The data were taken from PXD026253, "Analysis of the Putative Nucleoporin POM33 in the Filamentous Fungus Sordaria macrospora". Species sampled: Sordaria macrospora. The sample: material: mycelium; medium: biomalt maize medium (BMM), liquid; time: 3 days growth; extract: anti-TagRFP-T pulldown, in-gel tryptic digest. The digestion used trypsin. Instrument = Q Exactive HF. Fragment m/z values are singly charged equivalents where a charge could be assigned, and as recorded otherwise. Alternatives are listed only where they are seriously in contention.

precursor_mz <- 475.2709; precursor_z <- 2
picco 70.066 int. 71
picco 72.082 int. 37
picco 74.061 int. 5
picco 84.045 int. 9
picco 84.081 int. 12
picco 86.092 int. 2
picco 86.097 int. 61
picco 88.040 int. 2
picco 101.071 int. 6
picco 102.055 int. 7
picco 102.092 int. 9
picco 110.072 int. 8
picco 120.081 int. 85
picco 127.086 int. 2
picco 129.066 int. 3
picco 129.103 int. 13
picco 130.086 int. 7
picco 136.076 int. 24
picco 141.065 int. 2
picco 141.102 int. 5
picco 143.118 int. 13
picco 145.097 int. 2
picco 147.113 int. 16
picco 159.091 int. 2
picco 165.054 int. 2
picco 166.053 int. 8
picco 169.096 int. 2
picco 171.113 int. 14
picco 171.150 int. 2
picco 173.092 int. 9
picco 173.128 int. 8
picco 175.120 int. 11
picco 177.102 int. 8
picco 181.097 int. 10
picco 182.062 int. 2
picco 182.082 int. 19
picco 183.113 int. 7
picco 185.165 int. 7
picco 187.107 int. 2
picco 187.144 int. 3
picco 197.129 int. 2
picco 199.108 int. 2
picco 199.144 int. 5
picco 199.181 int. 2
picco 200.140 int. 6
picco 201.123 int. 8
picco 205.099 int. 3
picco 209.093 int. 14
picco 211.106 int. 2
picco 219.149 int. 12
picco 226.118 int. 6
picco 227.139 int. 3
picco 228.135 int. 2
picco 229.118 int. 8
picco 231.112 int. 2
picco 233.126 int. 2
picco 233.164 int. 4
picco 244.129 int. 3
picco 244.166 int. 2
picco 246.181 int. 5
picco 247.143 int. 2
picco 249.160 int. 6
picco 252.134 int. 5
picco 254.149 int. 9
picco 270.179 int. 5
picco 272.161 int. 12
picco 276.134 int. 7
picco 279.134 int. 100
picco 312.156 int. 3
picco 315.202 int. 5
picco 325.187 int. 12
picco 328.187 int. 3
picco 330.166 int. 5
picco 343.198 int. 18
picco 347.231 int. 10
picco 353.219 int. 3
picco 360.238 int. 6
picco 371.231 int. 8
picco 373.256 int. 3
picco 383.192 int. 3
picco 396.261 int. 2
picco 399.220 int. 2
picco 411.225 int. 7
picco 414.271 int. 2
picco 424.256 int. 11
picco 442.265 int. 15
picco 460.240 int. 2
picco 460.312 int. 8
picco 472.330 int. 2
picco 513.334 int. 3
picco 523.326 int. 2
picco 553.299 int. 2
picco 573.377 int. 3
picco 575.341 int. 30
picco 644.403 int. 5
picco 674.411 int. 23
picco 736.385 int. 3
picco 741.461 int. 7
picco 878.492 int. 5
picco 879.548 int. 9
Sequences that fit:
1) AGFVDITVK (near certain)
Modifications: none; Chemical formula: C44H72N10O13; Calculated mass: 948.5280 Da; Explained intensity: 36%; Bond coverage: 8 of 8; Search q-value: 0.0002; Organism: Sordaria macrospora; Order not shown by the fragments: none
Ion assignments:
147.113: y1
246.181: y2
347.231: y3
460.312: y4
575.341: y5
674.411: y6
878.492: y8
129.066: b2
276.134: b3
129.103: y1-H2O
130.086: y1-NH3
101.071: a2
312.156: int DIT-H2O
328.187: int VDI
330.166: int DIT
72.082: Imm-V
74.061: Imm-T
84.081: Imm-K-NH3
86.097: Imm-L/I
88.040: Imm-D
120.081: Imm-F